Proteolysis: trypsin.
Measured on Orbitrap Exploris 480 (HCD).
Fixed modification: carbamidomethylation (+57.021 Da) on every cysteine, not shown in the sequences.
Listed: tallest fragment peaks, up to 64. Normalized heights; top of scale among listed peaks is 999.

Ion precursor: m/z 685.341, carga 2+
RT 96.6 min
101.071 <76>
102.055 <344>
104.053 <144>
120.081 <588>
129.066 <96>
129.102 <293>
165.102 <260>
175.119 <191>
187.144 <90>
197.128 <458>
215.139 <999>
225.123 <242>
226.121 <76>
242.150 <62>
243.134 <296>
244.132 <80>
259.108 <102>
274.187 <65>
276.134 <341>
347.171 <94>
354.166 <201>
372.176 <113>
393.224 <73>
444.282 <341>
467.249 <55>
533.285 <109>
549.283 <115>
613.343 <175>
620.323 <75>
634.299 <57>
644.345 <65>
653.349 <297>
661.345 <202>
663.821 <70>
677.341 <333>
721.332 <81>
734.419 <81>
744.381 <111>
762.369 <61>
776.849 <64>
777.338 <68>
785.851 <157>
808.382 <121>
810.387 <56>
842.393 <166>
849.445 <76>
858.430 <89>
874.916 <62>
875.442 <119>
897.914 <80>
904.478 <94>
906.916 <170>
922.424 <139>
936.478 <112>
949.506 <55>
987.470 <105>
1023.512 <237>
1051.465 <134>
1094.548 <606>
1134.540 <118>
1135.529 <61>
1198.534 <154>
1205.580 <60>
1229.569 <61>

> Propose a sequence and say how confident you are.
FQASSDIIDFAR
Estimated confidence: confident

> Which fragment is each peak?
175.12 y1
393.22 y3
734.42 y6
849.45 y7
936.48 y8
1023.51 y9
1094.55 y10
276.13 b2
347.17 b3
1205.58 y11-NH3
259.11 b2-NH3
101.07 imm. Q
120.08 imm. F
Further peaks fit a co-eluting peptide: EIELEDKFENMGAQM[Oxidation]VR/3 at m/z 685.65, with b2 243.13, y2 274.19, b3 372.18, y4 549.28, y5 620.32, y6 677.34, y7 808.38, y8 922.42, y9 1051.47, y10 1198.53